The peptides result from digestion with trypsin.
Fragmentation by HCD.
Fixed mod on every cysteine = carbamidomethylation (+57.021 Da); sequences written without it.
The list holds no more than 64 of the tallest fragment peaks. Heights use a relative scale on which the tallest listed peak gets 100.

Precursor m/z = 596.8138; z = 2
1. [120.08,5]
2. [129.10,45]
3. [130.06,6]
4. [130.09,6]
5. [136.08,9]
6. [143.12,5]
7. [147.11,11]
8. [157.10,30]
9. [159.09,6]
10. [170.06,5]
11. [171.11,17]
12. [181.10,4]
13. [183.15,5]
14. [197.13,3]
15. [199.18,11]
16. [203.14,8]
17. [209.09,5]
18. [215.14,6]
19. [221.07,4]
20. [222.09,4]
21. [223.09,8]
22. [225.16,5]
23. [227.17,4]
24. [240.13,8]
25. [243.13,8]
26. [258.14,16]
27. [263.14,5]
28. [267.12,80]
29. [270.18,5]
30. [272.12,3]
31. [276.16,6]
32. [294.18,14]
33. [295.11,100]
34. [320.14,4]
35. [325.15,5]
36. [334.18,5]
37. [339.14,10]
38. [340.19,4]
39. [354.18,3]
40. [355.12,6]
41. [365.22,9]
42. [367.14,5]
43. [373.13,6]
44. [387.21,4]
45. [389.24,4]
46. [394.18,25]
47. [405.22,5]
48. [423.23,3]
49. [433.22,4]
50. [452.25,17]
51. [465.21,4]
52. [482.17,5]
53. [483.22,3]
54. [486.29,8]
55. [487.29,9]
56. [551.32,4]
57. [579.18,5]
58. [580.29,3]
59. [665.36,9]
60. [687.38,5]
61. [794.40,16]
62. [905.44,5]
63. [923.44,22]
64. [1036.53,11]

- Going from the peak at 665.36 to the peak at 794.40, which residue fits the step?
  The two peaks differ by 129.04; this matches glutamate (E), residue mass 129.04.

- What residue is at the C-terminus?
  K, that is, lysine.

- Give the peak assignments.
  * 147.11 = y_1
* 294.18 = y_2
* 365.22 = y_3
* 452.25 = y_4
* 551.32 = y_5
* 665.36 = y_6
* 794.40 = y_7
* 923.44 = y_8
* 1036.53 = y_9
* 157.10 = b_1
* 270.18 = b_2
* 130.09 = y_1-NH3
* 905.44 = y_8-H2O
* 129.10 = a_1
* 240.13 = internal VSA-H2O
* 258.14 = internal VSA
* 355.12 = internal EEN-H2O
* 373.13 = internal EEN
* 120.08 = imm(F)

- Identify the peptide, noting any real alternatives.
  * [Carbamyl]-LLEENVSAFK [0.99]